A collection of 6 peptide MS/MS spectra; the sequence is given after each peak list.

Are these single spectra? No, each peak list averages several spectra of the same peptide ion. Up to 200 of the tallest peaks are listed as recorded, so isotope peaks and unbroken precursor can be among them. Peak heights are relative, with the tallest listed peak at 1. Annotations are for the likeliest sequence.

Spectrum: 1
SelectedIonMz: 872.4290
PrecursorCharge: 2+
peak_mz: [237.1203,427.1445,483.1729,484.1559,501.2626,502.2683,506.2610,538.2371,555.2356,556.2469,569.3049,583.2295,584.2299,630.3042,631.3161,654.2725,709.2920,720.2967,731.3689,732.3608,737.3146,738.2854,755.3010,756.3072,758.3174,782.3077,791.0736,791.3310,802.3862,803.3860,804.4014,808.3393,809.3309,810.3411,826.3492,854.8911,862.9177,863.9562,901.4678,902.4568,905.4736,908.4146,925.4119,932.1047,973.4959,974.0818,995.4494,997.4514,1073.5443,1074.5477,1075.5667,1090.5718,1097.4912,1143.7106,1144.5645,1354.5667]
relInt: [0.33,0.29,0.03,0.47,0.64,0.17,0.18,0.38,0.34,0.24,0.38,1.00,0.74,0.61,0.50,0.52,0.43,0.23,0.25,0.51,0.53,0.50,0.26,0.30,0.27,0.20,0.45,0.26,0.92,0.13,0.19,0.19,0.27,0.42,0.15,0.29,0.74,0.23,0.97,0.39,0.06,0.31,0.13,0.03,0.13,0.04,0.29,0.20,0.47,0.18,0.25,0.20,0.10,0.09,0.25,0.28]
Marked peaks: y(5)+ = 501.2626; y(6)+ = 630.3042; y(7)+ = 731.3689; y(8)+ = 802.3862; y(9)+ = 901.4678; y(11)+ = 1073.5443; y(12)+ = 1144.5645; b(4)-NH3+ = 427.1445; b(5)-H2O+ = 483.1729; b(5)-NH3+ = 484.1559; b(6)-NH3+ = 583.2295; b(7)-NH3+ = 654.2725; b(8)-NH3+ = 755.3010; b(9)-NH3+ = 826.3492; b(10)-NH3+ = 925.4119; b(11)-H2O+ = 995.4494; b(12)-NH3+ = 1097.4912; y(5)+ M+1 = 502.2683; b(6)-NH3+ M+1 = 584.2299; y(6)+ M+1 = 631.3161; y(8)+ M+1 = 803.3860; y(9)+ M+1 = 902.4568; y(11)+ M+1 = 1074.5477
Interpretation: QAQ(+0.98)DGVATAVATEAPASR (confidence 0.90)

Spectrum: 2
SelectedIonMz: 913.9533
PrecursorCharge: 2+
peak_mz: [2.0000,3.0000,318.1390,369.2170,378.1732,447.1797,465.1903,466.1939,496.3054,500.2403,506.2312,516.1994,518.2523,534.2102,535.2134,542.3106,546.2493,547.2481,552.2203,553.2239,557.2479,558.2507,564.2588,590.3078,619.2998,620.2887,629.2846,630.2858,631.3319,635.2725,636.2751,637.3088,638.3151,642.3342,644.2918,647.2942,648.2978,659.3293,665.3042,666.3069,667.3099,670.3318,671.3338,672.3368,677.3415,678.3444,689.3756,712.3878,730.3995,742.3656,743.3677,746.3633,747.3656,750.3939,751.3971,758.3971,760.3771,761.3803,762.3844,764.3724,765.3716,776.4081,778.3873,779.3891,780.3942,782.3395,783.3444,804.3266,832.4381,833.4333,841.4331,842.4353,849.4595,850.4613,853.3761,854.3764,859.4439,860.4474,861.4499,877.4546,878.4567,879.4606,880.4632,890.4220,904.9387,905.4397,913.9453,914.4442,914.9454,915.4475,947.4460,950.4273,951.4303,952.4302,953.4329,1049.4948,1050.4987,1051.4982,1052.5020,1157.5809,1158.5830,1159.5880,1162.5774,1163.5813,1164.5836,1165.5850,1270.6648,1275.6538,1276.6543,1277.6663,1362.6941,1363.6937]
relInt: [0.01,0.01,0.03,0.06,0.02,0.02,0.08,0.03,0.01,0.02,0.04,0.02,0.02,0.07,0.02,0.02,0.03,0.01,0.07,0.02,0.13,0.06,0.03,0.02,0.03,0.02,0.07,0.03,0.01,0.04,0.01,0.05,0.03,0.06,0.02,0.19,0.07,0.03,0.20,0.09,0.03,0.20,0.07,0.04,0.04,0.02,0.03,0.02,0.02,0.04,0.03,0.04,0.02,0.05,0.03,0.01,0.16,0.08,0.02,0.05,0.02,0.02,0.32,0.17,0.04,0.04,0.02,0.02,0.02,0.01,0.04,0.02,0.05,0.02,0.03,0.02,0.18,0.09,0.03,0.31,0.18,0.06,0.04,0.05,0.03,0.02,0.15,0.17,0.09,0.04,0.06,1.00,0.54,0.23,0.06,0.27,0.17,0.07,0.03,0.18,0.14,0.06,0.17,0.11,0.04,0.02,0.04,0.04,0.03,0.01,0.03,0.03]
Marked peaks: y(3)+ = 378.1732; y(4)+ = 506.2312; y(5)+ = 635.2725; y(6)+ = 782.3395; y(7)+ = 853.3761; y(8)+ = 950.4273; y(9)+ = 1049.4948; y(10)+ = 1162.5774; y(11)+ = 1275.6538; y(12)+ = 1362.6941; y(13)++ = 746.3633; b(4)+ = 465.1903; b(5)+ = 552.2203; b(6)+ = 665.3042; b(7)+ = 778.3873; b(8)+ = 877.4546; b(3)-H2O+ = 318.1390; b(4)-H2O+ = 447.1797; b(5)-H2O+ = 534.2102; b(6)-H2O+ = 647.2942; b(7)-H2O+ = 760.3771; b(8)-H2O+ = 859.4439; a(6)+ = 637.3088; a(7)+ = 750.3939; a(8)+ = 849.4595; precursor-H2O++ = 904.9387; precursor++ = 913.9453; int PAFEQA = 644.2918; b(4)+ M+1 = 466.1939; b(5)-H2O+ M+1 = 535.2134; b(5)+ M+1 = 553.2239; y(5)+ M+1 = 636.2751; a(6)+ M+1 = 638.3151; b(6)-H2O+ M+1 = 648.2978; b(6)+ M+1 = 666.3069; b(6)+ M+2 = 667.3099; a(7)+ M+1 = 751.3971; b(7)-H2O+ M+1 = 761.3803; b(7)-H2O+ M+2 = 762.3844; b(7)+ M+1 = 779.3891; b(7)+ M+2 = 780.3942; y(6)+ M+1 = 783.3444; a(8)+ M+1 = 850.4613; y(7)+ M+1 = 854.3764; b(8)-H2O+ M+1 = 860.4474; b(8)-H2O+ M+2 = 861.4499; b(8)+ M+1 = 878.4567; b(8)+ M+2 = 879.4606; b(8)+ M+3 = 880.4632; precursor-H2O++ M+1 = 905.4397; precursor++ M+1 = 914.4442; precursor++ M+2 = 914.9454; precursor++ M+3 = 915.4475; y(8)+ M+1 = 951.4303; y(8)+ M+2 = 952.4302; y(8)+ M+3 = 953.4329; y(9)+ M+1 = 1050.4987; y(9)+ M+2 = 1051.4982; y(9)+ M+3 = 1052.5020; y(10)+ M+1 = 1163.5813; y(10)+ M+2 = 1164.5836; y(10)+ M+3 = 1165.5850; y(11)+ M+1 = 1276.6543; y(11)+ M+2 = 1277.6663; y(12)+ M+1 = 1363.6937
Interpretation: TSFESLLVPAFEQAC(+57.02)K (confidence 0.99)

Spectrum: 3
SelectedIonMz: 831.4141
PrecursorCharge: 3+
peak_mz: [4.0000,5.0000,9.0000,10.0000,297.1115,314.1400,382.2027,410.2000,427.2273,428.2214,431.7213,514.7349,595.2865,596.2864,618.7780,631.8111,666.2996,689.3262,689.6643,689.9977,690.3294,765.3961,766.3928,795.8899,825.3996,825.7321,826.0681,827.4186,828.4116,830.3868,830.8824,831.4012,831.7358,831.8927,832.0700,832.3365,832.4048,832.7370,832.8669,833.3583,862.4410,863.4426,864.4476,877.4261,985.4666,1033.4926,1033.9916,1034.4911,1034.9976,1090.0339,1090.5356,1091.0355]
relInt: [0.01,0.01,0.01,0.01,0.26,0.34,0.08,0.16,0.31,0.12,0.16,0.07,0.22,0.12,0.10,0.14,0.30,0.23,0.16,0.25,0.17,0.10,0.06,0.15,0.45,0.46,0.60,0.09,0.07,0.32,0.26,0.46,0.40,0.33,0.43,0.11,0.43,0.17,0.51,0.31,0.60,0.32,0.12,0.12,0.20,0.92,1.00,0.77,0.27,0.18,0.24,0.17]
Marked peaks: y(5)+ = 595.2865; y(7)+ = 765.3961; y(8)+ = 862.4410; y(8)++ = 431.7213; y(12)++ = 631.8111; y(16)++ = 795.8899; y(17)++ = 877.4261; y(20)++ = 1033.4926; y(21)++ = 1090.0339; b(3)+ = 314.1400; b(4)+ = 427.2273; b(3)-NH3+ = 297.1115; b(4)-NH3+ = 410.2000; precursor-H2O+++ = 825.3996; precursor+++ = 831.4012; y(5)+ M+1 = 596.2864; y(7)+ M+1 = 766.3928; precursor-H2O+++ M+1 = 825.7321; precursor-H2O+++ M+2 = 826.0681; precursor+++ M+1 = 831.7358; precursor+++ M+2 = 832.0700; precursor+++ M+3 = 832.4048; y(8)+ M+1 = 863.4426; y(8)+ M+2 = 864.4476; y(20)++ M+1 = 1033.9916; y(20)++ M+2 = 1034.4911; y(20)++ M+3 = 1034.9976; y(21)++ M+1 = 1090.5356; y(21)++ M+2 = 1091.0355
Interpretation: QGQLPSQYGSALGQSQPGLGPEHR (confidence 0.90)

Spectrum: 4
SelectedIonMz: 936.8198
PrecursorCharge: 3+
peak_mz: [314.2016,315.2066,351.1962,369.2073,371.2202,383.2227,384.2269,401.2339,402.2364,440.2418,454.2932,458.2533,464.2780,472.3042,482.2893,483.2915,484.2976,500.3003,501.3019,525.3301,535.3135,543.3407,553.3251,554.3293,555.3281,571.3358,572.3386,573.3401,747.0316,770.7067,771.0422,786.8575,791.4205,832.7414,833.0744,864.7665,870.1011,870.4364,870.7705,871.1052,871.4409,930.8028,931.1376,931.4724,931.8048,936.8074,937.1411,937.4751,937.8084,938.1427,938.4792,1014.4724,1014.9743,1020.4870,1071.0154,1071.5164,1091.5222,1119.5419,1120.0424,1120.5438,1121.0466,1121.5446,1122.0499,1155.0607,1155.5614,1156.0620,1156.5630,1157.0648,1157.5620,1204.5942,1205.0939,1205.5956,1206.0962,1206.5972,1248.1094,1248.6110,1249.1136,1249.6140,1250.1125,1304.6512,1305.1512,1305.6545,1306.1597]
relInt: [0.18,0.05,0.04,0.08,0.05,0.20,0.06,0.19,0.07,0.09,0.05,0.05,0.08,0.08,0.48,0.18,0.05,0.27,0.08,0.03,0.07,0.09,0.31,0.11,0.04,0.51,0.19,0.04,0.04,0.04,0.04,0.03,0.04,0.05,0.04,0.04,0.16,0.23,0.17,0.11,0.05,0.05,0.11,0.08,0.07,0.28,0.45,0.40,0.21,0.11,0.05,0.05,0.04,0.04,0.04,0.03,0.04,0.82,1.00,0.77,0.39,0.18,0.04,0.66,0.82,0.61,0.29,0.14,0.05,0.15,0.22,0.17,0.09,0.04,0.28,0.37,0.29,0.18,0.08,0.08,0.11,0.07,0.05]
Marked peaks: y(7)+ = 791.4205; y(9)+ = 1020.4870; y(10)+ = 1091.5222; y(15)++ = 786.8575; y(19)++ = 1014.4724; y(20)++ = 1071.0154; y(21)++ = 1119.5419; y(22)++ = 1155.0607; y(23)++ = 1204.5942; y(24)++ = 1248.1094; y(25)++ = 1304.6512; y(25)+++ = 870.1011; b(3)+ = 314.2016; b(4)+ = 401.2339; b(5)+ = 500.3003; b(6)+ = 571.3358; b(4)-H2O+ = 383.2227; b(5)-H2O+ = 482.2893; b(6)-H2O+ = 553.3251; a(5)+ = 472.3042; a(6)+ = 543.3407; precursor-H2O+++ = 930.8028; precursor-NH3+++ = 931.1376; precursor+++ = 936.8074; int LSVA = 371.2202; b(3)+ M+1 = 315.2066; b(4)-H2O+ M+1 = 384.2269; b(4)+ M+1 = 402.2364; b(5)-H2O+ M+1 = 483.2915; b(5)-H2O+ M+2 = 484.2976; b(5)+ M+1 = 501.3019; b(6)-H2O+ M+1 = 554.3293; b(6)-H2O+ M+2 = 555.3281; b(6)+ M+1 = 572.3386; b(6)+ M+2 = 573.3401; y(25)+++ M+1 = 870.4364; y(25)+++ M+2 = 870.7705; y(25)+++ M+3 = 871.1052; precursor-NH3+++ M+1 = 931.4724; precursor-NH3+++ M+2 = 931.8048; precursor+++ M+1 = 937.1411; precursor+++ M+2 = 937.4751; precursor+++ M+3 = 937.8084; y(19)++ M+1 = 1014.9743; y(20)++ M+1 = 1071.5164; y(21)++ M+1 = 1120.0424; y(21)++ M+2 = 1120.5438; y(21)++ M+3 = 1121.0466; y(22)++ M+1 = 1155.5614; y(22)++ M+2 = 1156.0620; y(22)++ M+3 = 1156.5630; y(23)++ M+1 = 1205.0939; y(23)++ M+2 = 1205.5956; y(23)++ M+3 = 1206.0962; y(24)++ M+1 = 1248.6110; y(24)++ M+2 = 1249.1136; y(24)++ M+3 = 1249.6140; y(25)++ M+1 = 1305.1512; y(25)++ M+2 = 1305.6545; y(25)++ M+3 = 1306.1597
Interpretation: SLLSVAPLNDILHEGSAANDAVETMIK (confidence 0.90)

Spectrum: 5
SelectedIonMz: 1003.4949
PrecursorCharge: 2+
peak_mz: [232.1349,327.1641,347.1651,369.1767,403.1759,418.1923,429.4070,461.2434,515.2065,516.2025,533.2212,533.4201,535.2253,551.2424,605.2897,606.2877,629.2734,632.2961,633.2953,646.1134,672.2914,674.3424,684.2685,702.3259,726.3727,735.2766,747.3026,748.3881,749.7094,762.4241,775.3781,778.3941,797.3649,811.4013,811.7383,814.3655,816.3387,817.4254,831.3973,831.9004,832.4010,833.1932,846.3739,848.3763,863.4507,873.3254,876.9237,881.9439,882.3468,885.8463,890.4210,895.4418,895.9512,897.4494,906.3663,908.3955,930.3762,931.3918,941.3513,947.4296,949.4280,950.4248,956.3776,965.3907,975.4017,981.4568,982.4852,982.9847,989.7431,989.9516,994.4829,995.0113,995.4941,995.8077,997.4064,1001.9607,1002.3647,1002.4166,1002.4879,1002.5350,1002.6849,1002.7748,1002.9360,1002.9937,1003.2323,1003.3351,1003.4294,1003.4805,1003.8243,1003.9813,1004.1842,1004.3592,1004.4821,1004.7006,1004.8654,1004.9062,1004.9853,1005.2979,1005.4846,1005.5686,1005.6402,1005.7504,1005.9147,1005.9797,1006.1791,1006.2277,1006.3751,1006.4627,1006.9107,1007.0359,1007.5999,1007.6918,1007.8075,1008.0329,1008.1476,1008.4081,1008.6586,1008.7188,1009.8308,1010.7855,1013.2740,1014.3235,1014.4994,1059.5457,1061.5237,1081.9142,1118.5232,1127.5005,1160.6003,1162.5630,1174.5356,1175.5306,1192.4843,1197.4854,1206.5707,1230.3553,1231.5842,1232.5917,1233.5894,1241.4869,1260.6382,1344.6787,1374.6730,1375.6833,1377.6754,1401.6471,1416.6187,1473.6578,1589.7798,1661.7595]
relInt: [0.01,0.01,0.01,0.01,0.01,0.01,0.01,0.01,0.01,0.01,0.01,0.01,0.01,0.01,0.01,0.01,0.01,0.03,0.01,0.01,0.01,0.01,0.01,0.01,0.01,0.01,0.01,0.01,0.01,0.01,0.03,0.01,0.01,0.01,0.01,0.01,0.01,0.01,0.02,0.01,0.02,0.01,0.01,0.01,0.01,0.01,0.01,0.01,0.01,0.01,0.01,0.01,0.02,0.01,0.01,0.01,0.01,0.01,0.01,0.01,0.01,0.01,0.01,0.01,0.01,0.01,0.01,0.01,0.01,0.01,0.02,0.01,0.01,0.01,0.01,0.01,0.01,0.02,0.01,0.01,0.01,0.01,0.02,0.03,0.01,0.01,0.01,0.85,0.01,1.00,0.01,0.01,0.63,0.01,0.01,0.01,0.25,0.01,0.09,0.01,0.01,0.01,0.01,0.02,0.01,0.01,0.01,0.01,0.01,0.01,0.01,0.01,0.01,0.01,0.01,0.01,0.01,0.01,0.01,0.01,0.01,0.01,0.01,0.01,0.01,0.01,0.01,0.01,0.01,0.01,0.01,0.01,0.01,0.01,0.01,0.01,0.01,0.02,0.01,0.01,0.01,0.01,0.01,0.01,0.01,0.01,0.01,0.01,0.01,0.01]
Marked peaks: y(2)+ = 232.1349; y(3)+ = 347.1651; y(4)+ = 418.1923; y(5)+ = 533.2212; y(6)+ = 632.2961; y(7)+ = 747.3026; y(8)+ = 846.3739; y(9)+ = 947.4296; y(12)+ = 1174.5356; y(13)+ = 1231.5842; y(14)+ = 1344.6787; y(15)+ = 1401.6471; y(17)+ = 1661.7595; y(17)++ = 831.3973; y(18)++ = 895.4418; b(5)+ = 605.2897; b(7)+ = 775.3781; b(11)+ = 1059.5457; b(12)+ = 1160.6003; b(14)+ = 1374.6730; y(5)-H2O+ = 515.2065; y(5)-NH3+ = 516.2025; y(9)-NH3+ = 930.3762; b(3)-H2O+ = 327.1641; b(8)-H2O+ = 814.3655; precursor-H2O++ = 994.4829; precursor-NH3++ = 995.0113; precursor++ = 1003.4805; y(6)+ M+1 = 633.2953; y(17)++ M+1 = 831.9004; y(17)++ M+2 = 832.4010; y(9)-NH3+ M+1 = 931.3918; precursor++ M+1 = 1003.9813; precursor++ M+2 = 1004.4821; y(12)+ M+1 = 1175.5306
Interpretation: TDKPYGIGGGLTVDVDAN(+0.98)GR (confidence 0.99)

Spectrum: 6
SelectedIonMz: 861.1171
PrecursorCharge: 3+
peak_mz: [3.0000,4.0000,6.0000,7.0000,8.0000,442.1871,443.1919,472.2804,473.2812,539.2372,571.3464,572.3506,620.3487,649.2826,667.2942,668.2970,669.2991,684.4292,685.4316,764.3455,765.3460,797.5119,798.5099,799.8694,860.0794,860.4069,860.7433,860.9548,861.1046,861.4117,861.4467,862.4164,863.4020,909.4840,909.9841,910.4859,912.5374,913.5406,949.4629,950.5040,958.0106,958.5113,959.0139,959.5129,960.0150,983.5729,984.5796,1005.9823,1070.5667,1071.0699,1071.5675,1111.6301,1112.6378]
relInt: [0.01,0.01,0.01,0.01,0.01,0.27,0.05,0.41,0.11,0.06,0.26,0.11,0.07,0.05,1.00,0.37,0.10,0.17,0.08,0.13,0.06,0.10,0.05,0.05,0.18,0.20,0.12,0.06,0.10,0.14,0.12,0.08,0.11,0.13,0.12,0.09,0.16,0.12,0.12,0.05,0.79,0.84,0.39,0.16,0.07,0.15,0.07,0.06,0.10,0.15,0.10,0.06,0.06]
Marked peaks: y(4)+ = 472.2804; y(5)+ = 571.3464; y(6)+ = 684.4292; y(7)+ = 797.5119; y(8)+ = 912.5374; y(9)+ = 983.5729; y(10)+ = 1111.6301; y(11)++ = 620.3487; y(16)++ = 909.4840; y(17)++ = 958.0106; y(19)++ = 1070.5667; b(4)+ = 442.1871; b(5)+ = 539.2372; b(6)+ = 667.2942; b(7)+ = 764.3455; b(6)-H2O+ = 649.2826; precursor+++ = 861.1046; b(4)+ M+1 = 443.1919; y(4)+ M+1 = 473.2812; y(5)+ M+1 = 572.3506; b(6)+ M+1 = 668.2970; b(6)+ M+2 = 669.2991; y(6)+ M+1 = 685.4316; b(7)+ M+1 = 765.3460; y(7)+ M+1 = 798.5099; precursor+++ M+1 = 861.4467; y(16)++ M+1 = 909.9841; y(16)++ M+2 = 910.4859; y(8)+ M+1 = 913.5406; y(17)++ M+1 = 958.5113; y(17)++ M+2 = 959.0139; y(17)++ M+3 = 959.5129; y(9)+ M+1 = 984.5796; y(19)++ M+1 = 1071.0699; y(19)++ M+2 = 1071.5675; y(10)+ M+1 = 1112.6378
Interpretation: TDPQPQPPPQQQQQADLIVPISR (confidence 0.99)

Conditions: Species sampled: Zea mays. The fragmentation method was CID.